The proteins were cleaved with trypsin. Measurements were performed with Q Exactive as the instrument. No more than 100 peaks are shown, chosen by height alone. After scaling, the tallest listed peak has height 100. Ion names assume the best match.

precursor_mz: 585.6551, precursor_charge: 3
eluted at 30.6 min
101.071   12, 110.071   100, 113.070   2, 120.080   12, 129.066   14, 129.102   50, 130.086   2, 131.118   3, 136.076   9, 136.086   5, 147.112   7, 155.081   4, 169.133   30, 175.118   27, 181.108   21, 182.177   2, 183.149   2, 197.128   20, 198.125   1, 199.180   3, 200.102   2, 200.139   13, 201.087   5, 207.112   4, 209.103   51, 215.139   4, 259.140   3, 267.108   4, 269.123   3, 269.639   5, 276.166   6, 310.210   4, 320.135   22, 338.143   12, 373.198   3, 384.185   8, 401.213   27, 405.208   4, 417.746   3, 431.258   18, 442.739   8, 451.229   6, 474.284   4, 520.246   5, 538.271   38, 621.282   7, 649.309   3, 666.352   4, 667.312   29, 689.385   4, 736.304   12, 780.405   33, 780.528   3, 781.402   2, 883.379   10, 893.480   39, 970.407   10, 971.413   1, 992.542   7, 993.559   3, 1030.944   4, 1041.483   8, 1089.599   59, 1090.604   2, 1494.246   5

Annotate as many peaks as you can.
175.118 -> y1, 401.213 -> y3, 538.271 -> y4, 269.639 -> y4²⁺, 667.312 -> y5, 780.405 -> y6, 893.480 -> y7, 992.542 -> y8, 1089.599 -> y9, 209.103 -> b2, 338.143 -> b3, 451.229 -> b4, 666.352 -> b6, 384.185 -> y3-NH3, 649.309 -> y5-H2O, 320.135 -> b3-H2O, 520.246 -> b5-H2O, 373.198 -> b7-H2O²⁺, 181.108 -> a2, 169.133 -> int PV-CO, 197.128 -> int PV, 201.087 -> int AE, 267.108 -> int EH, 310.210 -> int PVL, 110.071 -> H immonium, 781.402 -> y6 13C, 1090.604 -> y9 13C

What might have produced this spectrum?
HAELSKPVLIEHPER
P(correct): 0.99
Probably mixed in: GAASFDTDETR, charge 2, m/z 585.26; its peaks: 129.066 -> b2, 200.102 -> b3, 276.166 -> y2, 405.208 -> y3, 621.282 -> y5, 736.304 -> y6, 883.379 -> y7, 970.407 -> y8